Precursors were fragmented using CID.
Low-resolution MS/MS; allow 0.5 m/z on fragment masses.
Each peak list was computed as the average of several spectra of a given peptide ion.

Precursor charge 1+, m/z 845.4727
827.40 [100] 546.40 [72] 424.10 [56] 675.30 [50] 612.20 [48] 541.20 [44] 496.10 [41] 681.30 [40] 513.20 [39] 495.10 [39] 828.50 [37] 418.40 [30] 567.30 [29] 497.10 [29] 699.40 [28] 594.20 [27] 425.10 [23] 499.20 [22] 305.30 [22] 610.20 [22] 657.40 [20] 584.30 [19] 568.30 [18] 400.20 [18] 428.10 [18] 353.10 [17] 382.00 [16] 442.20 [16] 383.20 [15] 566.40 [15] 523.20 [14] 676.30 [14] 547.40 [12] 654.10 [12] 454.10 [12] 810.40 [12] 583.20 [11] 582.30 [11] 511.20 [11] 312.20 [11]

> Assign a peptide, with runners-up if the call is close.
AVEGALASK 0.99

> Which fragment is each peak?
y3 = 305.30; y4 = 418.40; y6 = 546.40; y7 = 675.30; b5 = 428.10; b6 = 541.20; b7 = 612.20; b8 = 699.40; y7-H2O = 657.40; b6-H2O = 523.20; b7-H2O = 594.20; b8-H2O = 681.30; a6 = 513.20; a7 = 584.30; a5 or y4-H2O = 400.20; prec-H2O = 827.40; y6 isotope = 547.40; y7 isotope = 676.30

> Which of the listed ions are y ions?
y3, y4, y6 and y7.

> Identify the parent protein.
Succinate-semialdehyde dehydrogenase [NADP(+)] GabD (gabD, P25526), residues 273 to 281.

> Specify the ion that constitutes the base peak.
The peak at m/z 827.40 comes from prec-H2O, that is, the whole peptide after loss of water.

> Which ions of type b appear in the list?
b5, b6, b7 and b8.